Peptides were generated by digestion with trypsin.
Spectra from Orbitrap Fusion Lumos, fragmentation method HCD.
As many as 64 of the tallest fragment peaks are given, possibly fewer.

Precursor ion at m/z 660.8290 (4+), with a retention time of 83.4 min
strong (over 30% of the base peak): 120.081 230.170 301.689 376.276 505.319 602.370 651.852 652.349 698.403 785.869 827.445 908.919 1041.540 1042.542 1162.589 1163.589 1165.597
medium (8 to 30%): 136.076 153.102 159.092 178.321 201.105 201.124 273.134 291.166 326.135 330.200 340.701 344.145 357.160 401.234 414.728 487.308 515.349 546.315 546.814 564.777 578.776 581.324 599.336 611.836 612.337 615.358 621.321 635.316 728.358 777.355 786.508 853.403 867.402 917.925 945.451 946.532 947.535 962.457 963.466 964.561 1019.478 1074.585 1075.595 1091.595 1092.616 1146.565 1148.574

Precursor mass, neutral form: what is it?
It is 2639.287 Da, since (m/z − 1.00728) × 4 gives that value.

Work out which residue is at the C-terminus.
It is lysine (K).

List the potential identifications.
{"NWDDMK[TMT6plex]HLWDYTFGPEK[TMT6plex]": 0.99}

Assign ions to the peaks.
120.081 is Imm-F, 136.076 is Imm-Y, 159.092 is Imm-W, 230.170 is cleaved tag, 273.134 is a2+, 301.689 is y3++, 330.200 is y4++, 376.276 is y1+, 487.308 is y2-H2O+, 505.319 is y2+, 578.776 is b7++, 602.370 is y3+, 635.316 is b8++, 728.358 is b9++, 777.355 is b10-NH3++, 785.869 is b10++, 867.402 is b11++, 908.919 is b12-H2O++, 917.925 is b12++, 1019.478 is b6+